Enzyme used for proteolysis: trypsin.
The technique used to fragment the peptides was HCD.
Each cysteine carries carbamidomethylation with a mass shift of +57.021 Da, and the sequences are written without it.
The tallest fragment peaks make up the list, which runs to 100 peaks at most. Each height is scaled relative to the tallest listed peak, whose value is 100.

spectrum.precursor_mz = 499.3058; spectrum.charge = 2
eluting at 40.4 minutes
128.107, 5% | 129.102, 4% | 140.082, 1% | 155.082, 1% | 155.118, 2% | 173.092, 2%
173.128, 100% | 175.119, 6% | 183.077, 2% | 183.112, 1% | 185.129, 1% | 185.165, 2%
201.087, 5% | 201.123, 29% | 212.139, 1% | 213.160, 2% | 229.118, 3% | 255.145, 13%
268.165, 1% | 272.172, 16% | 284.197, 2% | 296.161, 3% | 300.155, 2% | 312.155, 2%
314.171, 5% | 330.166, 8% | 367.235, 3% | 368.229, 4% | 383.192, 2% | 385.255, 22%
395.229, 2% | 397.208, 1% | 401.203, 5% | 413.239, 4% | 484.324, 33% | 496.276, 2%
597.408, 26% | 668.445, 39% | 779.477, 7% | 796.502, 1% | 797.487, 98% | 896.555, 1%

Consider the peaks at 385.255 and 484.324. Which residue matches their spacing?
The separation is 99.069, consistent with valine (V) at residue mass 99.068.

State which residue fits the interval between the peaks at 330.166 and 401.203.
That is a gap of 71.037, so it matches alanine (A) (residue mass 71.037).

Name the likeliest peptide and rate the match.
TVQ(deam)ALVLPR
Reliability: 0.99
Other candidates: none close

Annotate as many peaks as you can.
173.092,internal Q(deam)A-CO
173.128,a(2)
175.119,y(1)
183.112,b(2)-H2O
185.129,internal AL
185.165,internal LV-CO
201.087,internal Q(deam)A
201.123,b(2)
213.160,internal LV
229.118,internal VQ(deam)
255.145,y(2)-NH3
272.172,y(2)
284.197,internal ALV
300.155,internal VQ(deam)A
312.155,b(3)-H2O
314.171,internal Q(deam)AL
330.166,b(3)
368.229,y(3)-NH3
383.192,b(4)-H2O
385.255,y(3)
401.203,b(4)
413.239,internal VQ(deam)AL
484.324,y(4)
496.276,b(5)-H2O
597.408,y(5)
668.445,y(6)
797.487,y(7)
896.555,y(8)

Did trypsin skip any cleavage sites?
None.

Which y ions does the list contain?
y1, y2, y3, y4, y5, y6, y7 and y8.

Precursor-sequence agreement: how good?
By calculation the m/z is 499.3057, which means an error of +0.3 ppm.

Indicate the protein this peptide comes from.
Phosphatidylinositol polyphosphate 5-phosphatase type IV (INPP5E, Q9NRR6), residues 442 to 450.